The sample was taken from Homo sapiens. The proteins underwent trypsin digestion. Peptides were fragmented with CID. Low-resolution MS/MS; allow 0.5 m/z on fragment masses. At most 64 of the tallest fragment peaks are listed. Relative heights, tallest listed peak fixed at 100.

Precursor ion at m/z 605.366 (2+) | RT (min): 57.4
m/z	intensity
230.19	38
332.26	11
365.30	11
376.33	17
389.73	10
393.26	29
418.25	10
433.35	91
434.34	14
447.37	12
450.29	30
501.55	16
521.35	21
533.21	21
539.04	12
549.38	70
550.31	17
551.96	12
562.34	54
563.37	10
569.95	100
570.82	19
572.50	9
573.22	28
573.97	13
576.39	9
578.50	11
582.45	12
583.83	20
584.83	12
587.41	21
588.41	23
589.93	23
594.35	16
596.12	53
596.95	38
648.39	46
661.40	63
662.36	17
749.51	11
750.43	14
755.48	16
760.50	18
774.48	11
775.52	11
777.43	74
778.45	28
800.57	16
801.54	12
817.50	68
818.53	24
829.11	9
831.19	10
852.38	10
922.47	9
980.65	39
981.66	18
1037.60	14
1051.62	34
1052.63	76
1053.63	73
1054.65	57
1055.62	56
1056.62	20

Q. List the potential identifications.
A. [+229.1629]-YGVVEGK[+229.1629]
Estimated confidence: 0.99

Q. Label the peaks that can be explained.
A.
- a1, 365.30
- y1, 376.33
- b1, 393.26
- y2, 433.35
- y2 M+1, 434.34
- b2, 450.29
- a3, 521.35
- b3, 549.38
- b3 M+1, 550.31
- y3, 562.34
- y3 M+1, 563.37
- parent-H2O^2, 596.12
- b4, 648.39
- y4, 661.40
- y4 M+1, 662.36
- y5, 760.50
- b5, 777.43
- b5 M+1, 778.45
- y6, 817.50
- y6 M+1, 818.53

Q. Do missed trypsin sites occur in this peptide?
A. No.

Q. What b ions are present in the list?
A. b1, b2, b3, b4 and b5.